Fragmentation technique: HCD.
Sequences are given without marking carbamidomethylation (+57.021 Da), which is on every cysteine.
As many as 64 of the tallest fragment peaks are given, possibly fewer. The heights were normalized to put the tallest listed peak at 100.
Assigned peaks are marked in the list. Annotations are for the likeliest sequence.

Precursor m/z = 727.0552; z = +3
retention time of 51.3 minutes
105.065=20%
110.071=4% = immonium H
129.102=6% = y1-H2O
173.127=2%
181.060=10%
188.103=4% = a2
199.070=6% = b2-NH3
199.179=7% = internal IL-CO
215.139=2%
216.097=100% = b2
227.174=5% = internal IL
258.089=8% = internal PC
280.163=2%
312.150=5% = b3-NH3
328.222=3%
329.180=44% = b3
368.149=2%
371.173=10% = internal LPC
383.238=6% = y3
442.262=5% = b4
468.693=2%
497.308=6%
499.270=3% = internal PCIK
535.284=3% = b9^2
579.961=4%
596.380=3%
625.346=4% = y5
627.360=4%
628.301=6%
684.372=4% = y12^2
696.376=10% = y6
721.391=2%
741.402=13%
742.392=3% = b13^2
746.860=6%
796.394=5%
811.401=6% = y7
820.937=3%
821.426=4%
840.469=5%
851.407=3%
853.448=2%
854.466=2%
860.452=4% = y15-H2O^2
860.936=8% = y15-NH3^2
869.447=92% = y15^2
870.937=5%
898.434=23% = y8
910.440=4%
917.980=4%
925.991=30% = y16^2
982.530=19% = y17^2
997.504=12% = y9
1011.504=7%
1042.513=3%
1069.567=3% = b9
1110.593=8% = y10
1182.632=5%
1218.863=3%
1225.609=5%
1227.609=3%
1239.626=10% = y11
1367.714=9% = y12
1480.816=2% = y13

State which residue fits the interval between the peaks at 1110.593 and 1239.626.
The peaks are 129.033 apart, matching glutamate (E) with residue mass 129.043.

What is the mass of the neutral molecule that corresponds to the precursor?
In daltons, 2178.144, from (m/z − 1.00728) × 3.

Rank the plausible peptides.
SQILPCIKELVSDANQHVK, probability 99%

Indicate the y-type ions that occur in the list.
y3, y5, y6, y7, y8, y9, y10, y11, y12, y13, y15, y16 and y17.

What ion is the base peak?
That's b2 at m/z 216.097, in other words the first 2 residues (SQ), charge 1+.

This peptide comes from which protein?
Serine/threonine-protein phosphatase 2A 65 kDa regulatory subunit A alpha isoform (PPP2R1A, P30153), residues 324 to 342.

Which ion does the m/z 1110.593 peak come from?
Peak at m/z 1110.593, assigned y10: the last 10 residues (LVSDANQHVK), charge 1+.